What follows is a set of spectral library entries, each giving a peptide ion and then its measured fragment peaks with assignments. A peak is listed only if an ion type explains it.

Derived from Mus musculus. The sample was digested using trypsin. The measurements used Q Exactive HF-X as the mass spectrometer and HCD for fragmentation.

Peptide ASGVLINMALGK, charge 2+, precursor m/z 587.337
129.102 797 y1-H2O+
130.086 193 y1-NH3+
131.082 228 a2+
141.066 95 b2-H2O+
147.113 359 y1+
159.077 266 b2+
198.087 653 b3-H2O+
204.135 312 y2+
216.098 294 b3+
244.130 173 internal-SGV
270.182 102 internal-GVL
287.172 777 a4+
315.166 373 b4+
317.129 135 internal-NMA
317.218 252 y3+
357.214 93 internal-SGVL
388.255 207 y4+
400.256 122 a5+
428.251 129 b5+
519.297 142 y5+
633.341 581 y6+
746.424 751 y7+
859.508 999 y8+
1015.598 176 y10+
Probability: 99%

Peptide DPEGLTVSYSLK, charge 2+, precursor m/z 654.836
102.056 438 imm. E
129.102 804 y1-H2O+
130.087 215 y1-NH3+
136.076 724 imm. Y
147.113 415 y1+
173.129 553 internal-TV-CO
185.092 739 a2+
195.076 144 b2-H2O+
201.124 308 internal-TV
213.087 714 b2+
227.103 264 internal-PE
324.119 150 b3-H2O+
342.129 405 b3+
347.229 245 y3+
399.150 449 b4+
484.242 248 a5+
510.298 139 y4+
512.236 268 b5+
597.325 813 y5+
645.832 243 precursor-H2O++
646.321 996 precursor-NH3++
696.395 329 y6+
797.448 999 y7+
910.526 262 y8+
967.549 981 y9+
1078.582 130 y10-H2O+
1096.585 401 y10+
Probability: 99%

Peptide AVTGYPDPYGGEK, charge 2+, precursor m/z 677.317
102.055 123 imm. E
129.102 455 y1-H2O+
130.087 135 y1-NH3+
136.076 536 imm. Y
143.118 360 a2+
147.113 209 y1+
171.113 354 b2+
213.087 128 internal-PD
244.165 206 a3+
311.172 130 b4-H2O+
322.139 131 internal-TGY
390.199 87 y4+
431.699 114 y8++
513.232 104 y9++
650.315 724 y6+
862.395 999 y8+
1025.465 104 y9+
1064.473 86 y10-H2O+
1082.489 163 y10+
1183.523 221 y11+
Probability: 90%